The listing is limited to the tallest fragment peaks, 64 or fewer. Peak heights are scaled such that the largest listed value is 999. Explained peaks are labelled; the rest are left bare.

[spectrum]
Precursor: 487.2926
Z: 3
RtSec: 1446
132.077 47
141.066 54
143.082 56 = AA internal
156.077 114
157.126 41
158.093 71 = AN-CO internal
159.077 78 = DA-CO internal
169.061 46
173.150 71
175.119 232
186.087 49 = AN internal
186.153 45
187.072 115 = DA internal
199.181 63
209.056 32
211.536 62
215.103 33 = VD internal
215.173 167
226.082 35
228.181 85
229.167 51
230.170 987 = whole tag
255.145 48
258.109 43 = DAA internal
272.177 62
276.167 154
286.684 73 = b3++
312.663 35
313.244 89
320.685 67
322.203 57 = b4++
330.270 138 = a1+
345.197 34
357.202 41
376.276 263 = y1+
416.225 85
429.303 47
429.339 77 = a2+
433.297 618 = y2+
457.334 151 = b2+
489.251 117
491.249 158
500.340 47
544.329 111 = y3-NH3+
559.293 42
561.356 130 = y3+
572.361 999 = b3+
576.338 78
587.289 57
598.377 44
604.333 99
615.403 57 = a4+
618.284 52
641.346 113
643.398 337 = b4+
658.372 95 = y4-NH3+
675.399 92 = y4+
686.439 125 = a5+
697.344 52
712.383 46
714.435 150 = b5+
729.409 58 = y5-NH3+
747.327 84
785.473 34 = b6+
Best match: K[TMT6plex]VDAAANQGK[TMT6plex] (fairly high) / [TMT6plex]-KVDAAANQGK[TMT6plex] (very low)
Calculated mass: 1458.8560 Da; Precursor mass error: -0.0 ppm; Share of listed intensity explained: 64%; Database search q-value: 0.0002; From protein: Ribosome-binding protein 1 (Rrbp1, Q99PL5); Residues: 792-801; Taxon: Mus musculus; Precursor neutral mass: 1458.856 Da; Order not shown by the fragments: K1-V2

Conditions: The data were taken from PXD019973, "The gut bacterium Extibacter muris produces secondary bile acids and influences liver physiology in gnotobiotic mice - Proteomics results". The sample under study is from Mus musculus. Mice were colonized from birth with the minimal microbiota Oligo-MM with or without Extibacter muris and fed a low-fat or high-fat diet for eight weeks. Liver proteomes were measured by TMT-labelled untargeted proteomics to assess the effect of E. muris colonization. The sample: material: liver. The peptides come from proteins digested with trypsin. Measured on Q Exactive HF.